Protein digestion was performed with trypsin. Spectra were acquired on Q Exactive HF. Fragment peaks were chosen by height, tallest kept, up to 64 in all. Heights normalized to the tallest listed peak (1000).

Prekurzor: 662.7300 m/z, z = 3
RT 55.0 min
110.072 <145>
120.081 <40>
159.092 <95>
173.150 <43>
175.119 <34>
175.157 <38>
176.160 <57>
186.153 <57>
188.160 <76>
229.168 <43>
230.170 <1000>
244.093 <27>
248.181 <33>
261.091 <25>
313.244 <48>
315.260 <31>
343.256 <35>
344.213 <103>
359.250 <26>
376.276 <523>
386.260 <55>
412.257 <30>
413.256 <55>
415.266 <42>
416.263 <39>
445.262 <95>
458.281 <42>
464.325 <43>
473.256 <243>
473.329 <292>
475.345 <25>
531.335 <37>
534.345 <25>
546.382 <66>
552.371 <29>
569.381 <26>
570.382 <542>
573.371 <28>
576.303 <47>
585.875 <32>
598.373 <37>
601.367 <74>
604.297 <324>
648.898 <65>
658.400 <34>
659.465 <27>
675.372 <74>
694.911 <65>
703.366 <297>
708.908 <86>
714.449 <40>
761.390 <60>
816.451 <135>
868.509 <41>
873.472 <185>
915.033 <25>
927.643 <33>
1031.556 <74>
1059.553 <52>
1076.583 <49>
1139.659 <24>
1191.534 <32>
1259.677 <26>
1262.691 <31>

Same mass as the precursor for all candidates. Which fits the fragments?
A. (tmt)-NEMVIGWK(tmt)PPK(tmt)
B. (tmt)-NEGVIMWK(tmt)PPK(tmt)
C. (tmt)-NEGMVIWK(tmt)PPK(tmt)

Answer: A
b and y ions matched: 14 for A, 10 for B and 10 for C.

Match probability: 90%
Explained peaks:
ion	m/z
tag ion	230.170
y3	570.382
y1	376.276
b3	604.297
b4	703.366
y2	473.329
b2	473.256
b6	873.472
b5	816.451
b1	344.213
imm W	159.092
a2	445.262
b8^2	708.908
internal-GWK(tmt)	601.367
a4	675.372
a7	1031.556
b7	1059.553
a3	576.303
y4^2	464.325
internal-IGWK(tmt)	714.449
y4	927.643
y6^2	585.875
y3-H2O	552.371
y1-NH3	359.250
internal-EM	261.091